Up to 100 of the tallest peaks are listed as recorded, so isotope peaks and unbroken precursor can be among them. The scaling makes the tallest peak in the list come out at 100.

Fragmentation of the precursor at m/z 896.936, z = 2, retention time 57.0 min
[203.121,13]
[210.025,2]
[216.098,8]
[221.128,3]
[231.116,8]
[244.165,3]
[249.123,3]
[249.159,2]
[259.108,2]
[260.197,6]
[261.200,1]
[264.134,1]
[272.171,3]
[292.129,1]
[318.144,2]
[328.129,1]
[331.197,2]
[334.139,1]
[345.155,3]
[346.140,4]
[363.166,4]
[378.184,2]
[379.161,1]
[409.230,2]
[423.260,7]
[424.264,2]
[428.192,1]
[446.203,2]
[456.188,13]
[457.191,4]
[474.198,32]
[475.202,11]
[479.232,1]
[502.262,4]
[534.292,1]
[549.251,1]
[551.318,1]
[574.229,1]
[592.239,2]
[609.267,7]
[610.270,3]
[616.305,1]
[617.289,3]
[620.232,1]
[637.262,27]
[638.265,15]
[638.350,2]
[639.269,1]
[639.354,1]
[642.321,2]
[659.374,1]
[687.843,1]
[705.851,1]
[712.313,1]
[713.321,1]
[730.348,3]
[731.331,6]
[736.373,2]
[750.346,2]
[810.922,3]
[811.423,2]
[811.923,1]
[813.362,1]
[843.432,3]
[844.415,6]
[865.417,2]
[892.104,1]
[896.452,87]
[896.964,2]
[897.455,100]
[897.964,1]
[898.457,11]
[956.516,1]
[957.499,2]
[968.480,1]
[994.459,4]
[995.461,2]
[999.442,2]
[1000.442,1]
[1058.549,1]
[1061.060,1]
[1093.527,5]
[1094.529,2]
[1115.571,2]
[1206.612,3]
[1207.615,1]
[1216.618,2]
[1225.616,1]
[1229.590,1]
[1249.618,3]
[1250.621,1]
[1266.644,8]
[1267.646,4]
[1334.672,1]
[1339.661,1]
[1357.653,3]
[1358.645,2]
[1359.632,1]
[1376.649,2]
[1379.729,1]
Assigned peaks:
* 736.373 = y6
* 865.417 = y7
* 994.459 = y8
* 995.461 = y8 13C
* 1093.527 = y9
* 1094.529 = y9 13C
* 1206.612 = y10
* 1207.615 = y10 13C
* 1334.672 = y11
Interpretation: QMAQQLVEETQGFQR
Confidence: 0.70
Measured neutral mass: 1791.857 Da

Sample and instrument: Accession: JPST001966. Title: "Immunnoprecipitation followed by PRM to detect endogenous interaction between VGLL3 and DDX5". Sample species: Mus musculus. The sample: material: cardiac myofibroblasts; genotype: control siRNA; treatment: control IgG immunoprecipitation; extract: immunoprecipitate, on-bead tryptic digest; method: nanoLC-MS/MS parallel reaction monitoring. The sample was digested using trypsin. The peptide ions were fragmented by HCD.